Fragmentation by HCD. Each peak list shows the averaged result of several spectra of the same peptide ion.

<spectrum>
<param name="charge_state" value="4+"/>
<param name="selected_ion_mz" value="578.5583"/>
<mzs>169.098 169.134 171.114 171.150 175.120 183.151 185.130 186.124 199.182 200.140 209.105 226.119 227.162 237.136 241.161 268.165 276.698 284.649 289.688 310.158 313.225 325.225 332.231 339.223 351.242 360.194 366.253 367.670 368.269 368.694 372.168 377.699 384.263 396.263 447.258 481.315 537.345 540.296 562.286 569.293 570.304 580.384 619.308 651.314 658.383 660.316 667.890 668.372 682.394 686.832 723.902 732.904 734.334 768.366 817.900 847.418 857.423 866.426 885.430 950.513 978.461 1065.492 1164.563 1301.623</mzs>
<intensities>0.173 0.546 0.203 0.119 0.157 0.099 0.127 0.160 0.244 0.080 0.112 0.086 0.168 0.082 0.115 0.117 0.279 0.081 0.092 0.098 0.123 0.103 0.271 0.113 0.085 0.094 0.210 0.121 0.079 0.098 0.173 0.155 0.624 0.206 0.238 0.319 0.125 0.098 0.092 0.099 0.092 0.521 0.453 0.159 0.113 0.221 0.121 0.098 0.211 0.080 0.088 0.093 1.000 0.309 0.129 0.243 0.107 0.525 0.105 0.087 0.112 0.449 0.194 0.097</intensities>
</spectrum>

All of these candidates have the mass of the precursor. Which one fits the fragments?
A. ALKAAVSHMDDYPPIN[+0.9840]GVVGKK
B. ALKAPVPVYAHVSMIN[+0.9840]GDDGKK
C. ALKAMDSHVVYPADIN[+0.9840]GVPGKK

Option: B; peptide: ALKAPVPVYAHVSMIN[+0.9840]GDDGKK. Number of matched b and y ions: 4 for A, 25 for B and 4 for C.

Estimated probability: 99%
Labelled peaks:
- 332.23: y3+
- 447.26: y4+
- 562.29: y5+
- 619.31: y6+
- 310.16: y6++
- 734.33: y7+
- 367.67: y7++
- 847.42: y8+
- 978.46: y9+
- 1065.49: y10+
- 1164.56: y11+
- 1301.62: y12+
- 651.31: y12++
- 686.83: y13++
- 768.37: y14++
- 817.90: y15++
- 866.43: y16++
- 185.13: b2+
- 313.23: b3+
- 384.26: b4+
- 481.32: b5+
- 241.16: b5++
- 580.38: b6+
- 339.22: b7++
- 732.90: b14++
- 857.42: y16-H2O++
- 366.25: b4-H2O+
- 658.38: b13-H2O++
- 723.90: b14-H2O++
- 169.10: int(AP)
- 186.12: int(GK)
- 200.14: int(KA)
- 209.11: int(AH)
- 237.14: int(HV)
- 268.17: int(APV)
- 360.19: int(PVY)
- 372.17: int(YAH)
- 396.26: int(KAPV)